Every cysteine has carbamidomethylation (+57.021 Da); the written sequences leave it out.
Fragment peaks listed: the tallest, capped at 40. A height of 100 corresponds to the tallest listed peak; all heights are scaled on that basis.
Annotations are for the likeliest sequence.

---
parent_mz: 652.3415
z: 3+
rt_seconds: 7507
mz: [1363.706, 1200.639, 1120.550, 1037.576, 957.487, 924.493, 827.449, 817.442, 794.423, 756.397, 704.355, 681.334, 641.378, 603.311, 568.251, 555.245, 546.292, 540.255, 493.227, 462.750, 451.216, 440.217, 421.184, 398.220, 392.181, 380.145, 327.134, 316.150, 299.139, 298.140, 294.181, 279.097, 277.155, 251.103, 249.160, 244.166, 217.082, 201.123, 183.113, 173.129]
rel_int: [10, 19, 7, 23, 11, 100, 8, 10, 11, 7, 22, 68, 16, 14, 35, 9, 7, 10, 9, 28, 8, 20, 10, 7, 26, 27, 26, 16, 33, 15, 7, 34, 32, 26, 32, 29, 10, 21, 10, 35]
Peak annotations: y2 (244.17) | y5 (641.38) | y6 (756.40) | y8 (924.49) | y8++ (462.75) | y9 (1037.58) | y10 (1200.64) | y11 (1363.71) | b2 (201.12) | b3 (316.15) | b2-H2O (183.11) | b3-H2O (298.14) | a2 (173.13) | internal TDY (380.15) | internal DYL (392.18) | internal HFL (398.22) | internal PADH (421.18) | internal YLY (440.22) | internal TDYL (493.23) | internal DYLY (555.25) | internal PADHF (568.25) | internal PADHFL (681.33)
Ranking:
1) VTDYLYYLPADHFLPK 90%
Modifications: none
Calculated mass: 1953.9877 Da
Cleavages seen: 9 of 15
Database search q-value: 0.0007
Residues the ladder does not order: V1-T2, Y4-L5, P9-A10, H12-L14, P15-K16

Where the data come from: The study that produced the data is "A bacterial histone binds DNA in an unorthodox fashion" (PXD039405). Recorded for this sample: organism: Bdellovibrio bacteriovorus; material: cells; extract: whole cell extract; method: Q Exactive, HCD, 120 min gradient. Cleaved with trypsin. The spectra were recorded with HCD fragmentation.